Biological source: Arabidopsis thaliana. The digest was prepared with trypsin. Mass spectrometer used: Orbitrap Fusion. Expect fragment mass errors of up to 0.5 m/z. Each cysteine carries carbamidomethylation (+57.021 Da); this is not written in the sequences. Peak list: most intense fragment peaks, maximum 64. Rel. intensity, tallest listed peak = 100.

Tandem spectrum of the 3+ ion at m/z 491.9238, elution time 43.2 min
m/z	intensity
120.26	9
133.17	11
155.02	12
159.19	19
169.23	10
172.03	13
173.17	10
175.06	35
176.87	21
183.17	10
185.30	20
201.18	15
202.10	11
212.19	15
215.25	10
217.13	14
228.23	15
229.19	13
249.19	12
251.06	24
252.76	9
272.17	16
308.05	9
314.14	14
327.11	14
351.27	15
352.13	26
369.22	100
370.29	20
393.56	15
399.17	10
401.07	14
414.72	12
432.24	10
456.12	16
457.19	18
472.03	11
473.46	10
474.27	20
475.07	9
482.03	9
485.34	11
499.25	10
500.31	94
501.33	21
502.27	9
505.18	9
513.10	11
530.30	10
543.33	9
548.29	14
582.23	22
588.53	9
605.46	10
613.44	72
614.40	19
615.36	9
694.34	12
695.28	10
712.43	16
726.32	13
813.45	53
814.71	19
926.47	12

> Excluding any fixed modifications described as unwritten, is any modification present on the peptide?
No reportable modification.

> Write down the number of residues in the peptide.
It has 14 residues.

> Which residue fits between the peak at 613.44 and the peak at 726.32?
Taking the difference yields 112.88, in agreement with leucine or isoleucine (L/I), residue mass 113.08.

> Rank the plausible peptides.
GNGTSMISLIMPPR
Reliability: secure

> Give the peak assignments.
[(155.02, "b2-NH3"), (172.03, "b2"), (175.06, "y1"), (185.30, "y3^2"), (272.17, "y2"), (369.22, "y3"), (370.29, "y3 M+1"), (399.17, "b5-H2O"), (500.31, "y4"), (501.33, "y4 M+1"), (548.29, "b6"), (613.44, "y5"), (614.40, "y5 M+1"), (726.32, "y6"), (813.45, "y7"), (926.47, "y8")]

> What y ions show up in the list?
y1, y2, y3, y4, y5, y6, y7 and y8.

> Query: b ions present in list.
b2 and b6.

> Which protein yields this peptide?
Eukaryotic peptide chain release factor subunit 1-1 (ERF1-1, Q39097), residues 28 to 41 (not unique: other genes encoding it, 4).